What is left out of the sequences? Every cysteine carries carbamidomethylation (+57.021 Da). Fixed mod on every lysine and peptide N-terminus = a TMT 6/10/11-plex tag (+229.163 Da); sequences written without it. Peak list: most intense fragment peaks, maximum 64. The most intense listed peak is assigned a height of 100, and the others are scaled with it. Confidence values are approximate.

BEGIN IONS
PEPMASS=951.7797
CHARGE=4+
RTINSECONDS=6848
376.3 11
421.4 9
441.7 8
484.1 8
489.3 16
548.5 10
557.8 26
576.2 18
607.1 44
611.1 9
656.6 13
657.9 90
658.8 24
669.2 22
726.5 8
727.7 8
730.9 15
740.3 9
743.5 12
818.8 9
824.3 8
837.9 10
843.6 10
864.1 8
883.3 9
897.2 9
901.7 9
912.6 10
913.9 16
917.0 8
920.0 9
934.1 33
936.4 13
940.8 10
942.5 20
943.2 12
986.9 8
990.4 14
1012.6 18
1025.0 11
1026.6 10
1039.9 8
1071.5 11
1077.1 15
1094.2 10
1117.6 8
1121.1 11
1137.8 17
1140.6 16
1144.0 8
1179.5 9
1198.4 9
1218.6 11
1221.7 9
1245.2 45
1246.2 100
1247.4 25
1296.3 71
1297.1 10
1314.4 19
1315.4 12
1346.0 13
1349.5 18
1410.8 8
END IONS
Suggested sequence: NILVATGSEVTPFPGITIDEDTIVSSTGALSLK - 0.90
Monoisotopic mass: 3803.0861 Da
Error: +0.9 ppm
Share of listed intensity explained: 36%
Bond coverage: 8 of 32
From protein: Dihydrolipoyl dehydrogenase, mitochondrial (Dld, O08749)
Measured neutral mass: 3803.090 Da
Order not fixed by the main ion series: N1-V4, T6-E9, P12-L30
What each peak is: y22++ (1246.2) | b11++ (657.9) | y23++ (1296.3) | b4 (669.2) | b11 (1314.4) | y3 (576.2) | y2 (489.3) | y24++ (1346.0) | b11 iso1 (1315.4) | y1 (376.3) | b5 (740.3) | b6-NH3 (824.3)

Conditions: Species: Mus musculus. Protease for the digest: trypsin. Fragmented using CID. The fragment scans are low resolution (about ±0.5 m/z).